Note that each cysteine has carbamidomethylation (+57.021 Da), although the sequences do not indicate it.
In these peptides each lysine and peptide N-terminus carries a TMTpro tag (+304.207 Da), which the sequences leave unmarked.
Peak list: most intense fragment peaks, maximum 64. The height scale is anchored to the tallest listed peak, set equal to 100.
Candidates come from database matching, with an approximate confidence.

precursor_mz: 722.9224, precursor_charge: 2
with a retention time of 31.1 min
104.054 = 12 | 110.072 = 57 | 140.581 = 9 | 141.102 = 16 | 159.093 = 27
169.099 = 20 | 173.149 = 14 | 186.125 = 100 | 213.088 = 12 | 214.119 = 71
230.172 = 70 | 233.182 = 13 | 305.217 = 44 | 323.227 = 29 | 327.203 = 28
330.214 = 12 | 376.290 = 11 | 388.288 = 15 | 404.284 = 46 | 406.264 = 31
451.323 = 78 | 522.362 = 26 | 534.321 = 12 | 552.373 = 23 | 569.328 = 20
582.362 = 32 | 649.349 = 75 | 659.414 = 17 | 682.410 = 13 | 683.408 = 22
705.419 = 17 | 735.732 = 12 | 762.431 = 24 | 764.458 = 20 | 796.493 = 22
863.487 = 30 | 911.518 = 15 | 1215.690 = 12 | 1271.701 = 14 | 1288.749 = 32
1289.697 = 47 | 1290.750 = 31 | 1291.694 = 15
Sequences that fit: {"TQDLTMK": "confident, 99%"}
Calculated monoisotopic mass: 1443.8252 Da
Precursor error: +3.5 ppm
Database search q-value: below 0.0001
From protein: Protein unc-80 homolog (Unc80, Q8BLN6)
Protein positions: 400-406
Taxon: Mus musculus
Precursor neutral mass: 1443.830 Da
Order taken from the database: none
Annotated peaks: y1 451.32; b3 649.35; whole tag 305.22; y2 582.36; b1 406.26; b5 863.49; b4 762.43; y4 796.49; y3 683.41; y5 911.52; immonium M 104.05; b2 534.32

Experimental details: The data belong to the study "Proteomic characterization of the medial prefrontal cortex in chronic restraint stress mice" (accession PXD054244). Taxon: Mus musculus. Experimental condition: material: medial prefrontal cortex. Digestion was done with trypsin. Instrument: Orbitrap Fusion Lumos.